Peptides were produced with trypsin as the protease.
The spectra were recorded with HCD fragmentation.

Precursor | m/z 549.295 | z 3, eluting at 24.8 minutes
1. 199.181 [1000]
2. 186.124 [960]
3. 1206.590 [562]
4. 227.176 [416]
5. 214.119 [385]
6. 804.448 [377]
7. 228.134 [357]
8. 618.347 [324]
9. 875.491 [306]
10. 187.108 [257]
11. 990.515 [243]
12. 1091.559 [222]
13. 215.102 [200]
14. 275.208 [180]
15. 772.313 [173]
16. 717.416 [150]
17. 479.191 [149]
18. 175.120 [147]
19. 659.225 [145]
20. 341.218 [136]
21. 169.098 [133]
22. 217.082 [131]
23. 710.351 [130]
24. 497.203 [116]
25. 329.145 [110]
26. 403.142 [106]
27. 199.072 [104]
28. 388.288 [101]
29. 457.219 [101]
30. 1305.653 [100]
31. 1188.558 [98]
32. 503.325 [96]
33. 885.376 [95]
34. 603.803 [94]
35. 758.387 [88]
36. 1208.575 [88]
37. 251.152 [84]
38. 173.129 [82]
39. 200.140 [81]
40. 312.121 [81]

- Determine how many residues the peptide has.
  15 residues in total.

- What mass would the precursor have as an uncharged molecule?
  1644.863 Da, where the mass equals 3 times (m/z − 1.00728).

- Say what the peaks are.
  275.208: y2, 388.288: y3, 503.325: y4, 618.347: y5, 717.416: y6, 804.448: y7, 875.491: y8, 990.515: y9, 1091.559: y10, 1206.590: y11, 603.803: y11++, 1305.653: y12, 710.351: y13++, 227.176: b2, 341.218: b3, 1188.558: y11-H2O, 758.387: y14-NH3++, 199.181: a2, 169.098: SV-H2O internal, 186.124: NV-CO internal, 187.108: SV internal, 199.072: DT-H2O internal, 200.140: LN-CO internal, 214.119: NV internal, 215.102: VD internal, 217.082: DT internal, 228.134: LN internal, 329.145: NVD internal

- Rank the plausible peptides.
  ILNVDTDASVDDIKK, probability 99%

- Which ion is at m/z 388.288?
  m/z: 388.288 | Ion: y3 | Description: the last 3 residues (IKK), charge 1+

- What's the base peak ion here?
  m/z 199.181 represents a2, namely the first 2 residues (IL), charge 1+, minus CO.

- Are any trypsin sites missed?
  Yes, 1: after K14.

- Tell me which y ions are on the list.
  y2, y3, y4, y5, y6, y7, y8, y9, y10, y11, y12 and y13.